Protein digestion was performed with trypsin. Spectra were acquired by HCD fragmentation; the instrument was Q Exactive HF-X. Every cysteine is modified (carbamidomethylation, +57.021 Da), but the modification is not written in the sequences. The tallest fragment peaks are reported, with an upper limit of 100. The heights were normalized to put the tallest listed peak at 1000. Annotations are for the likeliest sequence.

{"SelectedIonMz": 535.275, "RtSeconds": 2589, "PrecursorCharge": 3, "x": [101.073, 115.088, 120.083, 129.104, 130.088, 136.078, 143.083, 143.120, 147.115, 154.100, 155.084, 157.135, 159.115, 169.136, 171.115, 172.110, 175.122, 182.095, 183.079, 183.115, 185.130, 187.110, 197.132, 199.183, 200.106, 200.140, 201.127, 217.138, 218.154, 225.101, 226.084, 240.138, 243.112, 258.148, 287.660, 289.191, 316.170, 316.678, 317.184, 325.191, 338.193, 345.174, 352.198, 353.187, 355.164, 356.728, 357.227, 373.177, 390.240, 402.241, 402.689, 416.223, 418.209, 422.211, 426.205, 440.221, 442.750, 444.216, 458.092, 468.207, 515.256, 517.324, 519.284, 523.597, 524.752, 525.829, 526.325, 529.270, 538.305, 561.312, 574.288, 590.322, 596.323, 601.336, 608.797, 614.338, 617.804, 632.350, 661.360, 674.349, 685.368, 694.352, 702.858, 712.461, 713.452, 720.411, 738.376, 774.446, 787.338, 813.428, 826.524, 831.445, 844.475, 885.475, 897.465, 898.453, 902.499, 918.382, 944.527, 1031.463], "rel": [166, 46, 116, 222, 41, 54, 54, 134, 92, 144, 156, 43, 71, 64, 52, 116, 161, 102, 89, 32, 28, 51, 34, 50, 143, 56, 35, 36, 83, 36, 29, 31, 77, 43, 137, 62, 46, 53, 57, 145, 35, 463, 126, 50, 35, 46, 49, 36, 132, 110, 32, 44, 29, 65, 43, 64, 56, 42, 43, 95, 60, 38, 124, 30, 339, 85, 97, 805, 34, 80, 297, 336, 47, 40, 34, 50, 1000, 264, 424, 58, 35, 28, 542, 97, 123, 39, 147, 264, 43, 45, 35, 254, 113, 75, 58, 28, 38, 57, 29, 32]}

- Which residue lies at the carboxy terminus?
  Arginine, symbol R.

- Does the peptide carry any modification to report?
  No, none.

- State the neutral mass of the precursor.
  Neutral mass = 3 × (m/z − 1.00728) = 1602.803 Da.

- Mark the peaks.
  175.12 is y1, 418.21 is y3, 287.66 is y4^2, 345.17 is y5^2, 402.69 is y6^2, 468.21 is y7^2, 524.75 is y8^2, 574.29 is y9^2, 617.80 is y10^2, 674.35 is y11^2, 702.86 is y12^2, 738.38 is y13^2, 200.11 is b2, 787.34 is y6-NH3, 918.38 is y7-NH3, 1031.46 is y8-NH3, 608.80 is y10-H2O^2, 182.10 is b2-H2O, 183.08 is b2-NH3, 353.19 is b4-NH3, 440.22 is b5-NH3, 538.31 is b6-H2O, 897.47 is b9-H2O, 898.45 is b9-NH3, 101.07 is a1, 172.11 is a2, 529.27 is precursor-H2O^3, 143.12 is int(GL-CO), 159.12 is int(SV-CO), 171.12 is int(GL), 183.12 is int(LS-H2O), 187.11 is int(SV), 201.13 is int(LS), 240.14 is int(GLS-H2O), 258.15 is int(GLS)

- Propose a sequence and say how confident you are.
  #1 QAGLSVLMDDRNER	very strong
Apparently also in the isolation window: KSTPFAAQLAAETAAK [z=3] - 147.12 is y1, 218.15 is y2, 289.19 is y3, 317.18 is b3, 390.24 is y4, 519.28 is y5, 561.31 is b5, 590.32 is y6, 632.35 is b6, 661.36 is y7, 774.45 is y8, 831.45 is b8, 944.53 is b9